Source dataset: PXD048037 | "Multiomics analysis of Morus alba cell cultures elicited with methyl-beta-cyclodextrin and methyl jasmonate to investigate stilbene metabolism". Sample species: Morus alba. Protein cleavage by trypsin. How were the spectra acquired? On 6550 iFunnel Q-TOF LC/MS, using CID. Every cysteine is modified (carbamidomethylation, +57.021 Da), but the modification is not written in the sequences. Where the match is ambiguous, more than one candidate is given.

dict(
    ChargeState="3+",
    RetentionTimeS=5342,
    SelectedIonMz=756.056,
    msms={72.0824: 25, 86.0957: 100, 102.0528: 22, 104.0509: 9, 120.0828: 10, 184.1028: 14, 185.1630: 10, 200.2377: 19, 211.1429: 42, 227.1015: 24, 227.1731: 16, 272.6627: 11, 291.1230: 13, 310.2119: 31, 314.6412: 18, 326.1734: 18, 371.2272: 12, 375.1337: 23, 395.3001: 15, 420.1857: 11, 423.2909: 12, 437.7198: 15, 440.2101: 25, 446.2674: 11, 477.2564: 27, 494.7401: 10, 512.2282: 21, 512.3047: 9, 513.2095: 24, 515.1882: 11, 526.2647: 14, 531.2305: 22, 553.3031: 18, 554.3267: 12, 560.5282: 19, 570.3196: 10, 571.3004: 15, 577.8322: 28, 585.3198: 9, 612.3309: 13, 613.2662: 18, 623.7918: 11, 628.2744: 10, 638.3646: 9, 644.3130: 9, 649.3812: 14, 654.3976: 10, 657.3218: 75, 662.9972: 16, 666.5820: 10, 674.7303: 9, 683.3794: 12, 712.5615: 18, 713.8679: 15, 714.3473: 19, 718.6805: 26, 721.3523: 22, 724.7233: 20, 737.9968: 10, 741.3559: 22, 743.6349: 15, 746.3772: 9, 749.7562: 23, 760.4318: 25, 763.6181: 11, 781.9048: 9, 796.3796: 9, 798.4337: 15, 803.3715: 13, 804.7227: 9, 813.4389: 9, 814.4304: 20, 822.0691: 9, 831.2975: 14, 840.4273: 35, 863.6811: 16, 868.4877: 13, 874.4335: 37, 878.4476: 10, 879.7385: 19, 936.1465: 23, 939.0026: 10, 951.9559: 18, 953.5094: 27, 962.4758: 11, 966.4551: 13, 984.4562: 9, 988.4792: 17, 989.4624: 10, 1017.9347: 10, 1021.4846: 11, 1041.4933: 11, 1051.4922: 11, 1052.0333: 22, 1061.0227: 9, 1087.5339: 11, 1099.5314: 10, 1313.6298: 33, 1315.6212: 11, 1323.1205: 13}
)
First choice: MQDGVPLVIPEVNPEAMEGIK
P(correct): 0.99
Alternative assignments: none
Calculated mass: 2265.1385 Da
Source protein: aspartate-semialdehyde dehydrogenase (L484_005522, W9R0S2)
Residues: 137-157
Observed mass: 2265.146 Da
Order taken from the database: M1-D3, G4-V5, P10-E11, P14-M17, E18-K21
Fragment ions:
imm V	72.08
imm L/I	86.10
imm M	104.05
int. VPL	310.21
int. PEV	326.17
b3	375.13
y8++	437.72
int. PEVN	440.21
y4	446.27
y9++	494.74
b5-H2O	513.21
b5	531.23
b6	628.27
y12++	657.32
y13++	713.87
b7	741.36
b8	840.43
y8	874.43
b9	953.51
y9	988.48
y10	1087.53
y12	1313.63